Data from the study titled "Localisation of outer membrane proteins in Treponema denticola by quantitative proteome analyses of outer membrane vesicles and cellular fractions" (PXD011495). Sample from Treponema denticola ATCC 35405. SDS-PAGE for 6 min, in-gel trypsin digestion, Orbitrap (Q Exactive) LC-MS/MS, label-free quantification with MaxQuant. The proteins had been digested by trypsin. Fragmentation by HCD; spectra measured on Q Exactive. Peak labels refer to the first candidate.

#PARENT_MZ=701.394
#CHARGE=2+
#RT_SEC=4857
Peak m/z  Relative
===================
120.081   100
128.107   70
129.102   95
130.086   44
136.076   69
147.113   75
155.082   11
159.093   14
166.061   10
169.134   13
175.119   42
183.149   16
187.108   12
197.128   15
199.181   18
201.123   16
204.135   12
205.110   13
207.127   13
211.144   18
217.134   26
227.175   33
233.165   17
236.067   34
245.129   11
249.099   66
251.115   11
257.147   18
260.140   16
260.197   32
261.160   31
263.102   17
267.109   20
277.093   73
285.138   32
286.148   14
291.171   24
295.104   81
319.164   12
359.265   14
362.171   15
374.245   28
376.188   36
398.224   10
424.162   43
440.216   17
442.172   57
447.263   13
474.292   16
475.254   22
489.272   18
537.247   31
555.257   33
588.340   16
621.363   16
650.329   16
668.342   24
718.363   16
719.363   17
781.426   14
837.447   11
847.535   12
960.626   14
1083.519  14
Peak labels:
imm F	120.081
y1-H2O	129.102
y1-NH3	130.086
y1	147.113
II-CO internal	199.181
II internal	227.175
FI-CO internal	233.165
y2	260.197
FI internal	261.160
FD internal	263.102
a2	267.109
b2-H2O	277.093
b2	295.104
y3	359.265
FDV internal	362.171
FII internal	374.245
LFD internal	376.188
b3-H2O	424.162
b3	442.172
y4	474.292
LFDV internal	475.254
ILFD internal	489.272
b4-H2O	537.247
b4	555.257
y5	621.363
b5-H2O	650.329
b5	668.342
b6	781.426
y7	847.535
ID: (ac)-DHFIILFDVIK
Estimated confidence: likely
Next best: none close
Precursor neutral mass: 1400.773 Da